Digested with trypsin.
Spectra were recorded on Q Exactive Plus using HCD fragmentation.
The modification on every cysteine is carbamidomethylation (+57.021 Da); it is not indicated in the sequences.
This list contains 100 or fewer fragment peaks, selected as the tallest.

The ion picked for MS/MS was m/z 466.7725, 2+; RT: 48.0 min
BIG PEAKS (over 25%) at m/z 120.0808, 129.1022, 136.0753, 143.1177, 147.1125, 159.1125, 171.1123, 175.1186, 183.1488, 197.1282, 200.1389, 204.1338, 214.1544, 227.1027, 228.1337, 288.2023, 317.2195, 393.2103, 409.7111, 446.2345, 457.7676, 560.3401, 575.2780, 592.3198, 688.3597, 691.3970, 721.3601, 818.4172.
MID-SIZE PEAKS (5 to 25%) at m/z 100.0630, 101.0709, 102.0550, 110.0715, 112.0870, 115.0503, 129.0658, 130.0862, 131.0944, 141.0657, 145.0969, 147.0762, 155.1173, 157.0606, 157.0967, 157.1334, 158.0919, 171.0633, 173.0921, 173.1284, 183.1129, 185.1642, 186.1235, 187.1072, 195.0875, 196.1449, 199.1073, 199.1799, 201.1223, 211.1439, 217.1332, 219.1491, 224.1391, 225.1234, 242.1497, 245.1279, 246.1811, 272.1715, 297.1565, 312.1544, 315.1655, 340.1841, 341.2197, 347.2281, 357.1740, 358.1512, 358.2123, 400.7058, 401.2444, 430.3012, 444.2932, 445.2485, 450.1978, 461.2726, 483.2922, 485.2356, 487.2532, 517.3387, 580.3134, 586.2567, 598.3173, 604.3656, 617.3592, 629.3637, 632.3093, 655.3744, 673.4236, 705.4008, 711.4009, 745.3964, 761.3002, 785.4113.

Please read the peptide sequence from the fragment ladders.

With m/z 466.7725 and charge 2+, the precursor has a neutral mass of 931.530 Da.

y-ion ladder, read starting at the C-terminus, from H2O plus a proton (19.018):
y1 147.1125: +128.0947 = K
y2 204.1338: +57.0213 = G
y3 317.2195: +113.0857 = L/I
y4 430.3012: +113.0817 = L/I
y5 517.3387: +87.0375 = S
y6 604.3656: +87.0269 = S
y7 691.3970: +87.0314 = S
MH+ minus the last y ion: 241.14 = tentatively L/I + Q, order unknown

From these steps alone: [241.14]SSSLLGK. Read L as L or I.

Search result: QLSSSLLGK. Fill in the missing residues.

241.14: QL, 241.143 by calculation
The peptide's calculated mass is 931.534 Da.

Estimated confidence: 99%
Fragment assignments:
prec-H2O++ 457.7676
y7 691.3970
y2 204.1338
y1-H2O 129.1022
y1 147.1125
a2 214.1544
y3 317.2195
y6 604.3656
y2-NH3 187.1072
y1-NH3 130.0862
y5 517.3387
b6-H2O 598.3173
b2-NH3 225.1234
a1 101.0709
b2-H2O 224.1391
b3-NH3 312.1544
b7-H2O 711.4009
b2 242.1497
y2-H2O 186.1235
y4 430.3012
b5-H2O 485.2356